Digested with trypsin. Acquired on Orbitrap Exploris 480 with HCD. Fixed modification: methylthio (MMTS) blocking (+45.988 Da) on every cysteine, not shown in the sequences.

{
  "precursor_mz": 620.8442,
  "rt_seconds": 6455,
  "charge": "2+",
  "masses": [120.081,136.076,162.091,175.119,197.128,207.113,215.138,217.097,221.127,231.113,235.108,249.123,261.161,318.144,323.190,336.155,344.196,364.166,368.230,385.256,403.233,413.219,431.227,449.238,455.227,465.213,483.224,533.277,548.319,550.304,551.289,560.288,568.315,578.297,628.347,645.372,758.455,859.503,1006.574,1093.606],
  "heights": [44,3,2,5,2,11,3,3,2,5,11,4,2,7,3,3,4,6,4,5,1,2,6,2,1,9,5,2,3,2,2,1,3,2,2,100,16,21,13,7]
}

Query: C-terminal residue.
R, arginine.

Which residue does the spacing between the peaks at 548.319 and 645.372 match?
Delta = 97.053; match: proline (P) (residue mass 97.053).

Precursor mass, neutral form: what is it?
In daltons, 1239.674, from (m/z − 1.00728) × 2.

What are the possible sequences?
FSFTLPYPLR
Chance of being right: 0.99

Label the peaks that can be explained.
y5 at 645.37; immonium F at 120.08; y7 at 859.50; y6 at 758.46; y8 at 1006.57; a2 at 207.11; b2 at 235.11; b4-H2O at 465.21; y9 at 1093.61; internal SFT-H2O at 318.14; b3-H2O at 364.17; y3 at 385.26; internal FT-H2O at 231.11; y1 at 175.12; b4 at 483.22; y3-NH3 at 368.23; internal FT at 249.12; y4 at 548.32; internal SFT at 336.16; y5^2+ at 323.19; immonium Y at 136.08; internal TL at 215.14; b2-H2O at 217.10; b5-H2O at 578.30; internal FT-CO at 221.13; y5-NH3 at 628.35; internal SFTL at 449.24; internal TL-H2O at 197.13; a4 at 455.23

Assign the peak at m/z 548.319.
m/z: 548.319 | Ion: y4 | Description: the last 4 residues (YPLR), charge 1+